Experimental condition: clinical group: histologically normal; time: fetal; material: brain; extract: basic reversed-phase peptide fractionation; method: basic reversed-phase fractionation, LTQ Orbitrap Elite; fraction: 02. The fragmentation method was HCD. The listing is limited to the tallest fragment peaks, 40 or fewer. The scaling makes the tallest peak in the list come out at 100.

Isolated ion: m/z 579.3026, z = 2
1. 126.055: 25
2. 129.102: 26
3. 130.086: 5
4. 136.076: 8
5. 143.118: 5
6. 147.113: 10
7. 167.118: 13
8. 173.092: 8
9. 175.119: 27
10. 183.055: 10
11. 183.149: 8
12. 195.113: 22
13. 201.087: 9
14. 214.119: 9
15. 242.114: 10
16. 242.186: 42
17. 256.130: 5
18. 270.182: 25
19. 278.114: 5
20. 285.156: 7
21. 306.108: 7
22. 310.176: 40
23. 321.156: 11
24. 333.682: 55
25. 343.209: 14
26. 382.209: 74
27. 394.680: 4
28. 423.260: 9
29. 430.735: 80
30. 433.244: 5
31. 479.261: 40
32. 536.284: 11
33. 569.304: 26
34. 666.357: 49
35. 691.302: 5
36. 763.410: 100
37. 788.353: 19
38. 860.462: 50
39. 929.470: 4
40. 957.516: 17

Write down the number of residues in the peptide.
A total of 11 residues.

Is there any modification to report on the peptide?
None.

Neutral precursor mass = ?
1156.591 Da, calculated as (m/z − 1.00728) × 2.

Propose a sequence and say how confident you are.
AEPPPPPEPAR 99%

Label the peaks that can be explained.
[(167.118, "PP-CO internal"), (173.092, "a2"), (175.119, "y1"), (195.113, "PP internal"), (201.087, "b2"), (285.156, "y5++"), (333.682, "y6++"), (343.209, "y3"), (382.209, "y7++"), (430.735, "y8++"), (479.261, "y9++"), (569.304, "y5"), (666.357, "y6"), (763.410, "y7"), (860.462, "y8"), (957.516, "y9")]

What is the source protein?
CD99 antigen-like protein 2 (CD99L2, Q8TCZ2), residues 251 to 261.

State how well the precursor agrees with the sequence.
The calculated m/z equals 579.3011; accordingly, the error equals +2.6 ppm.

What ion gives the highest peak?
Assignment for m/z 763.410: y7, i.e. the last 7 residues (PPPEPAR), charge 1+.